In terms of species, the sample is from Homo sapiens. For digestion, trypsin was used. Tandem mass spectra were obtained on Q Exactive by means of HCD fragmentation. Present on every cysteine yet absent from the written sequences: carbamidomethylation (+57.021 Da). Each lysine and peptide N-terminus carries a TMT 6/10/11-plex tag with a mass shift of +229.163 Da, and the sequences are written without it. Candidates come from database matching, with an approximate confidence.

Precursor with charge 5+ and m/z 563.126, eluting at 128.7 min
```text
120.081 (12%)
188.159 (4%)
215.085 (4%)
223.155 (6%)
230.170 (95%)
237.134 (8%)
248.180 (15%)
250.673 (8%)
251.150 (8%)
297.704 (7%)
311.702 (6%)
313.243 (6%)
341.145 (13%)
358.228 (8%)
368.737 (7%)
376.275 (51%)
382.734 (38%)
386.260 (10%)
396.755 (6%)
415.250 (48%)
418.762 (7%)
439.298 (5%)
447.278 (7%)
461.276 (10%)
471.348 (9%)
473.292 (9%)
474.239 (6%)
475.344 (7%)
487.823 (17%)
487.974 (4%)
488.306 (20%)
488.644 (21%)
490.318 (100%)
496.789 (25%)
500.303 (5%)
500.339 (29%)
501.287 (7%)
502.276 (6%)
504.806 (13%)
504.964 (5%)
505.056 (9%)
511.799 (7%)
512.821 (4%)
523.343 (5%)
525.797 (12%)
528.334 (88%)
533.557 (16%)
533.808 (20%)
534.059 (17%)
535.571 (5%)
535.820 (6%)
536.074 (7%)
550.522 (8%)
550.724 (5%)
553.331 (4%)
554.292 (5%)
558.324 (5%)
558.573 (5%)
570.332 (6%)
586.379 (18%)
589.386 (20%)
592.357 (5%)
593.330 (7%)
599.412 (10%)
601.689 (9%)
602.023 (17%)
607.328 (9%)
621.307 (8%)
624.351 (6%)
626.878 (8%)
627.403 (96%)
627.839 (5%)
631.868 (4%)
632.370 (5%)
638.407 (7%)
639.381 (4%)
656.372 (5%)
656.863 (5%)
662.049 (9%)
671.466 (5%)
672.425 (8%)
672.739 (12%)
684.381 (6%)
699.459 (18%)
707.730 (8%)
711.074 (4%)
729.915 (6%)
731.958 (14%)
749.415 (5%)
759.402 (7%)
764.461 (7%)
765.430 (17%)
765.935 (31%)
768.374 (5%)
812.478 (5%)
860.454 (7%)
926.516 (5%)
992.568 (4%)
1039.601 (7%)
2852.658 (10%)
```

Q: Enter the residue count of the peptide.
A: It contains 18 residues.

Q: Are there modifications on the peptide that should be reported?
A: Yes, the peptide bears oxidation on M14.

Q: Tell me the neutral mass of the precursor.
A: (m/z − 1.00728) × 5 = 2810.594 Da.

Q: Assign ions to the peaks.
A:
y1 +K 376.275
y2 +N 490.318
y3 +V 589.386
y4 +C 749.415
b1 +Q 358.228
b2 +G 415.250
b3 +I 528.334
b4 +V 627.403
b5 +H 764.461
b5++ 382.734
b7 +LD 992.568
b7++ 496.789
b8++ +L 553.331
b9++ +K 731.958
b9+++ 488.306
b12+++ +PEN 601.689
b13+++ +I 639.381
y2-NH3 473.292
a3 500.339
int HL-CO 223.155
int VH 237.134
int HL 251.150
int PEN 341.145
int LK 471.348
int DLK 586.379
int LDLK 699.459
whole tag 230.170
b9+++ isotope 488.644
b12+++ isotope 602.023

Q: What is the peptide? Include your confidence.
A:
* QGIVHLDLKPENIM(+15.99)CVNK | probable

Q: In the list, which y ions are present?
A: y1, y2, y3 and y4.

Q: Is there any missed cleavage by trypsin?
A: There are none.

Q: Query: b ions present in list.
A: b1, b2, b3, b4, b5, b7, b8, b9, b12 and b13.

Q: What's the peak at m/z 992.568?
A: For m/z 992.568, the assignment is b7: the first 7 residues (QGIVHLD), charge 1+.